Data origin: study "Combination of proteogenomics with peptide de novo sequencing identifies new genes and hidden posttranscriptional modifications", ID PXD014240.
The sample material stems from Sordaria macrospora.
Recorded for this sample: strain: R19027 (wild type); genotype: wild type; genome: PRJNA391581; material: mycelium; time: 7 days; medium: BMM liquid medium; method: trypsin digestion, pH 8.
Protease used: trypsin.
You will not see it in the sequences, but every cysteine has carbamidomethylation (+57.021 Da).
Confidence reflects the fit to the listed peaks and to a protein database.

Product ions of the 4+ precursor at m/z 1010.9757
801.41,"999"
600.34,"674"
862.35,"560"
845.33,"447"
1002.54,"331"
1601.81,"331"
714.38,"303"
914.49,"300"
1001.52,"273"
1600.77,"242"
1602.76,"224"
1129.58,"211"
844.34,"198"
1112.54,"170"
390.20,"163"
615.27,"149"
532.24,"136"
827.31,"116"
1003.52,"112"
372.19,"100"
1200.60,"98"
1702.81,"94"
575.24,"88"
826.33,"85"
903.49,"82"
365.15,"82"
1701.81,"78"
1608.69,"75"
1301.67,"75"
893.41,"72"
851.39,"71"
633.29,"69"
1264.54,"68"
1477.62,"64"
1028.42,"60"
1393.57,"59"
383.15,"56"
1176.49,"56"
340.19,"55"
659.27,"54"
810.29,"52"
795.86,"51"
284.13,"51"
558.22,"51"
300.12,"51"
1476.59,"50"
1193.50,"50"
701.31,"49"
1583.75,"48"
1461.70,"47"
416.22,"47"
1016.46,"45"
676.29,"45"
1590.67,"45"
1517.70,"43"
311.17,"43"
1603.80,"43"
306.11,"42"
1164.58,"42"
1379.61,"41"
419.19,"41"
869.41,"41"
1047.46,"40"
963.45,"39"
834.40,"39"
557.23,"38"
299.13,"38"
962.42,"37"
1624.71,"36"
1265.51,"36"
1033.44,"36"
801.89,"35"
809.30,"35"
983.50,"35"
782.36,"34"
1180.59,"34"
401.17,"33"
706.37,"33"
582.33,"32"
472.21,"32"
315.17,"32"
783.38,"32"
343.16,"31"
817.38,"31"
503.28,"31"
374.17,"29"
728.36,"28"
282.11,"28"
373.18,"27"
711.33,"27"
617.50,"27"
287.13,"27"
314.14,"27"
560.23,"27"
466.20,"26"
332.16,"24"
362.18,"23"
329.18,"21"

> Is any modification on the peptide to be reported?
Yes: oxidation on M17.

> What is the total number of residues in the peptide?
It has 39 residues.

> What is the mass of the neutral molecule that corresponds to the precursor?
Computed: 4039.874 Da. Method: (m/z − 1.00728) × 4.

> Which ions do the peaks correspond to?
y3 (390.20) | y4 (503.28) | y5 (600.34) | y6 (714.38) | y7 (801.41) | y8 (914.49) | y9 (1001.52) | y10 (1129.58) | y11 (1200.60) | y12 (1301.67) | y15 (1600.77) | y16 (1701.81) | b3 (287.13) | b4 (374.17) | b6 (575.24) | b7 (676.29) | b9 (862.35) | b12 (1193.50) | b13 (1264.54) | b14 (1393.57) | y3-H2O (372.19) | y5-H2O (582.33) | y9-H2O (983.50) | y10-NH3 (1112.54) | y15-NH3 (1583.75) | b6-H2O (557.23) | b6-NH3 (558.22) | b7-NH3 (659.27) | b9-H2O (844.34) | b9-NH3 (845.33) | b11-H2O (1028.42) | b12-NH3 (1176.49) | b15-NH3 (1477.62) | b16-NH3 (1590.67) | internal-PDS-H2O (282.11) | internal-SNP (299.13) | internal-PDS (300.12) | internal-M[+15.9949]SA (306.11) | internal-LNT-H2O (311.17) | internal-NTV (315.17) | internal-LNT (329.18) | internal-PSF (332.16) | internal-PLE (340.19) | internal-NTVT (416.22) | internal-IM[+15.9949]SA (419.19) | internal-PSFAET (633.29) | y16 iso1 (1702.81)

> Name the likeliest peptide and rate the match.
TQGSSNTGEPSFAETIM[+15.9949]SALNTVTPDSTAQSISNPLENK
Posterior probability: 99%

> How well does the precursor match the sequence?
Error -1.7 ppm vs. calculated m/z 1010.9774.